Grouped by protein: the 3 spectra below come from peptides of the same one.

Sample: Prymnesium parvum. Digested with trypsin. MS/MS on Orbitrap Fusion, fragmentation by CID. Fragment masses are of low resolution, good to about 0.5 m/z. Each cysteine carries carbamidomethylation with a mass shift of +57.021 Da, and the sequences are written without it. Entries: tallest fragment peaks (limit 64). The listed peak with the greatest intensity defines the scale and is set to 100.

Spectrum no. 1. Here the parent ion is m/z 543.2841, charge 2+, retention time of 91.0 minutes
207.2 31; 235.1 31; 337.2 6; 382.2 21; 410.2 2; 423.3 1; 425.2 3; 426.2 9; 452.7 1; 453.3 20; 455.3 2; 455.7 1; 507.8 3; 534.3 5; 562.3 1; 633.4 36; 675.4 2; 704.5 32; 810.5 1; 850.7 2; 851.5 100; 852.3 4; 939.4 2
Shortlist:
- AYFAPLFEK (99%)
Ions assigned: 207.2: a2, 235.1: b2, 382.2: b3, 423.3: y3, 425.2: a4, 426.2: y7^2, 453.3: b4, 507.8: y8^2, 534.3: p-H2O^2, 633.4: y5, 704.5: y6, 810.5: b7, 851.5: y7, 852.3: y7 M+1, 939.4: b8

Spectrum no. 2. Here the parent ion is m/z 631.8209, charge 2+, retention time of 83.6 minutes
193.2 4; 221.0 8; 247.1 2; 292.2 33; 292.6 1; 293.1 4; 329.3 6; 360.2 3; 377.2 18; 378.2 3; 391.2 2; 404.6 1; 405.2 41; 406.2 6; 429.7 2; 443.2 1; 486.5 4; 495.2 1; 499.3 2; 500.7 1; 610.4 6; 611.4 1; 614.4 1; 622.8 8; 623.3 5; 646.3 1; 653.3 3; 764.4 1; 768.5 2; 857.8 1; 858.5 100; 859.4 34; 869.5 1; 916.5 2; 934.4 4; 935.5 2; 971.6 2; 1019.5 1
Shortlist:
- GYAIPDFPASPK (99%)
Ions assigned: 193.2: a2, 221.0: b2, 292.2: b3, 377.2: a4, 405.2: b4, 406.2: b4 M+1, 429.7: y8^2, 486.5: y9^2, 499.3: y5, 622.8: p-H2O^2, 764.4: b7, 858.5: y8, 859.4: y8 M+1, 1019.5: b10

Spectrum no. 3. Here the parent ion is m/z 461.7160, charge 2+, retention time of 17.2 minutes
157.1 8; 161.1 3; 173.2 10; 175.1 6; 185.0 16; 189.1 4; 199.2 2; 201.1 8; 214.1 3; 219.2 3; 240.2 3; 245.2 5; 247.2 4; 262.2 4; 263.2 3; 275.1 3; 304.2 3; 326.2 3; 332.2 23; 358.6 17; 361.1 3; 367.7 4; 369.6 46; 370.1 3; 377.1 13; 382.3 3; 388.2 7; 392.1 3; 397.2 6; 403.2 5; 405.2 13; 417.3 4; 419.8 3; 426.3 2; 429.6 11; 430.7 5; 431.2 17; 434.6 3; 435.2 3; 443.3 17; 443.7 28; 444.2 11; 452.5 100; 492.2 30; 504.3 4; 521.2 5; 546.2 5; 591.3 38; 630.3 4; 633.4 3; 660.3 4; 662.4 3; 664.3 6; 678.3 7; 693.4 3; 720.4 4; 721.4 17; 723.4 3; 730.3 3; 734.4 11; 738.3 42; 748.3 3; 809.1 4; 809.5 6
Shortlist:
- LAM[Oxidation]VDSDR (99%)
Ions assigned: 157.1: y1-H2O or a2, 175.1: y1, 185.0: b2, 304.2: a3, 332.2: b3, 369.6: y6^2, 377.1: y3, 403.2: a4, 405.2: y7^2, 431.2: b4, 452.5: p-H2O^2, 492.2: y4, 546.2: b5, 591.3: y5, 633.4: b6, 730.3: b7-H2O, 738.3: y6, 748.3: b7

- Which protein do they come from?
  Isocitrate dehydrogenase (NADP(+)) (AB1Y20_004663, A0AB34IZW7).

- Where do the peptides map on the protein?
  GYAIPDFPASPK (118-129), AYFAPLFEK (286-294), LAMVDSDR (342-349).

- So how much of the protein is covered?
  Together they cover 29 out of 746 residues (4%).